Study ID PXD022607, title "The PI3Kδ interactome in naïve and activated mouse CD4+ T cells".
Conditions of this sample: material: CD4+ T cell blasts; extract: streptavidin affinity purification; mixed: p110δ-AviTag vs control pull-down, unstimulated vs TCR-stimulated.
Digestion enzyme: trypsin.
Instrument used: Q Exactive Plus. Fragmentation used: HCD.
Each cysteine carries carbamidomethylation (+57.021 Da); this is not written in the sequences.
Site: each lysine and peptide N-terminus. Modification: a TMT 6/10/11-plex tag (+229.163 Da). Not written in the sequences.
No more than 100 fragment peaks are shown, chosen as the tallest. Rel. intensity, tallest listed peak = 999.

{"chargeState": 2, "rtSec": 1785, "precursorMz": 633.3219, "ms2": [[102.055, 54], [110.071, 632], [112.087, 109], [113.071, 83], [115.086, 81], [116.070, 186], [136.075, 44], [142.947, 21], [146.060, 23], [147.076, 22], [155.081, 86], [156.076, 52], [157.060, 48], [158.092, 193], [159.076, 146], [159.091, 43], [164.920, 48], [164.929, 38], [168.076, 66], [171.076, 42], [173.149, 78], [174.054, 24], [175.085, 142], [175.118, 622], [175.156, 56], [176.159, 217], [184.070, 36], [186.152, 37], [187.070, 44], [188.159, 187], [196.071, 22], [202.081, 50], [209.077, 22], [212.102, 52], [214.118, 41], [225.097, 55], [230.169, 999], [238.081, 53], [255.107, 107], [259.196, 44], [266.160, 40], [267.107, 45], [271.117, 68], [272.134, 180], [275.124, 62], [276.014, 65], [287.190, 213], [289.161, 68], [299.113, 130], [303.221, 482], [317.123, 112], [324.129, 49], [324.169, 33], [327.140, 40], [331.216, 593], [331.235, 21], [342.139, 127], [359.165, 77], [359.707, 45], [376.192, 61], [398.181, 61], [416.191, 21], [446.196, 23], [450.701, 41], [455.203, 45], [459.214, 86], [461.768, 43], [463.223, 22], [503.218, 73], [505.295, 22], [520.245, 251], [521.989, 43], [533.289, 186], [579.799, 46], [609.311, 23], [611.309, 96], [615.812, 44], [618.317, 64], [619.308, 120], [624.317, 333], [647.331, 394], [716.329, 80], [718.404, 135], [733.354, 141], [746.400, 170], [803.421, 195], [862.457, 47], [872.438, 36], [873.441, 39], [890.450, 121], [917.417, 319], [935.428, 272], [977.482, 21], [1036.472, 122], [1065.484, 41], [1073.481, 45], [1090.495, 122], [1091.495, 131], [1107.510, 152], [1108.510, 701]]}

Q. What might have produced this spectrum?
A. TW(ox)NVGSSNR
Match probability: 90%

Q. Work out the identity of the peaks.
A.
m/z 112.09: imm. R-NH3
m/z 158.09: y1-NH3
m/z 159.09: imm. W
m/z 175.12: y1
m/z 184.07: internal SN-H2O
m/z 202.08: internal SN
m/z 214.12: internal NV
m/z 230.17: whole tag
m/z 272.13: y2-NH3
m/z 289.16: y2
m/z 303.22: a1
m/z 317.12: internal W(ox)N
m/z 331.22: b1
m/z 359.17: y3-NH3
m/z 376.19: y3
m/z 416.19: internal W(ox)NV
m/z 446.20: y4-NH3
m/z 459.21: y8-H2O(2+)
m/z 463.22: y4
m/z 503.22: y5-NH3
m/z 505.30: a2
m/z 520.25: y5
m/z 533.29: b2
m/z 619.31: y6
m/z 624.32: prec-H2O(2+)
m/z 647.33: b3
m/z 716.33: y7-NH3
m/z 718.40: a4
m/z 733.35: y7
m/z 746.40: b4
m/z 803.42: b5
m/z 862.46: a6
m/z 872.44: b6-H2O
m/z 873.44: b6-H2O iso1
m/z 890.45: b6
m/z 917.42: y8-H2O
m/z 935.43: y8
m/z 977.48: b7

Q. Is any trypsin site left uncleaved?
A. It has none.

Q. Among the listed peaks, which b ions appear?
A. b1, b2, b3, b4, b5, b6 and b7.